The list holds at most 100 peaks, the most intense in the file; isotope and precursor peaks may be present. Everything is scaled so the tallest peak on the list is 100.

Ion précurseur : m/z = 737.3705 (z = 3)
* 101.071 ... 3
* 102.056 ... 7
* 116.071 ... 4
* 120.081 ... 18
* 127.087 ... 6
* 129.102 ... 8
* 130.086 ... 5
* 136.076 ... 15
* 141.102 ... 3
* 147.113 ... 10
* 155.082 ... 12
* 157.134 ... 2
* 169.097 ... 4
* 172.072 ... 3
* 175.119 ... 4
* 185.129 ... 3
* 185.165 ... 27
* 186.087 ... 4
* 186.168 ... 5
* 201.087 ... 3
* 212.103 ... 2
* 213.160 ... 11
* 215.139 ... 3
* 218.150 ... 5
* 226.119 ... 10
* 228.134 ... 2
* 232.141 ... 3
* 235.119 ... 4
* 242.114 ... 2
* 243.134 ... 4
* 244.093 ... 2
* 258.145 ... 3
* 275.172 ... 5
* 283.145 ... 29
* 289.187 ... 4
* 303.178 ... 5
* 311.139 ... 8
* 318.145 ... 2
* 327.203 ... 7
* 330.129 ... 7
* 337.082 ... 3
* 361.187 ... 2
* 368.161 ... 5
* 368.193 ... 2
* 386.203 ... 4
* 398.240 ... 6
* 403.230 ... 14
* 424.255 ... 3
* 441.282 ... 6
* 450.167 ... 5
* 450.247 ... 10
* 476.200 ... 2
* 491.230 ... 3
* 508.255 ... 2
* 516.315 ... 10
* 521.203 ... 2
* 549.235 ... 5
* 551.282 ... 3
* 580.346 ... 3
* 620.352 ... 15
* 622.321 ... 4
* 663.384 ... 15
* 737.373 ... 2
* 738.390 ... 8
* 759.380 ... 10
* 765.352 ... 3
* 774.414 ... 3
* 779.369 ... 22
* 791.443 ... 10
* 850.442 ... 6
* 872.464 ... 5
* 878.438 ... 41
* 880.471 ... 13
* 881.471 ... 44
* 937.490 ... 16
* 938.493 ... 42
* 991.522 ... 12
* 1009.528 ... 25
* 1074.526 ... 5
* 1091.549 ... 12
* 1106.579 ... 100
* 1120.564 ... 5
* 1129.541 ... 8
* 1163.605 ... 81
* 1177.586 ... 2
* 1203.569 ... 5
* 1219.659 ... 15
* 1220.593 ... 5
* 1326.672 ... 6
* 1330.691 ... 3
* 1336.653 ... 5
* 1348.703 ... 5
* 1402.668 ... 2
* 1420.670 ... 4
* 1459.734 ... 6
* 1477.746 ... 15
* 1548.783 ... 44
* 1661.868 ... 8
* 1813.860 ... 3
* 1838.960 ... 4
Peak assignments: y1 +K = 147.11, y2 +Q = 275.17, y4 +FE = 551.28, y5 +A = 622.32, y6 +H = 759.38, y7 +I = 872.46, y8 +H = 1009.53, y9 +P = 1106.58, y10 +L = 1219.66, y11 +E = 1348.70, y12 +E = 1477.75, y13 +A = 1548.78, y14 +L = 1661.87, b2 +LV = 213.16, b3 +N = 327.20, b4 +A = 398.24, b5 +C[+47.9847] = 549.24, y1-H2O = 129.10, y1-NH3 = 130.09, y2-NH3 = 258.15, y3-H2O = 386.20, y8-H2O = 991.52, y11-H2O = 1330.69, y12-H2O = 1459.73, a2 = 185.17, precursor^3 = 737.37, int. AEE = 330.13, int. NAC[+47.9847] = 337.08, int. NAC[+47.9847]L = 450.17, imm(Q) = 101.07, imm(E) = 102.06, imm(F) = 120.08, a2 isotope = 186.17
Possible sequences:
1. LVNAC[+47.9847]LAEELPHIHAFEQK (confidence 0.90)
Monoisotopic mass: 2209.0838 Da
Share of listed intensity explained: 40%
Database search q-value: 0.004
Protein match: BolA-like protein 2 (BOLA2, Q9H3K6)
Protein positions: 55-73
Organism: Homo sapiens

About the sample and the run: Sample origin: Homo sapiens. Conditions of this sample: strain: HEK293; material: cell lysate pull-down (bound fraction); extract: nanotrap immunoprecipitation. The digest was prepared with trypsin. The peptides were measured on Q Exactive HF. Processing: isotope clusters collapsed and converted to charge 1; other peaks left as measured.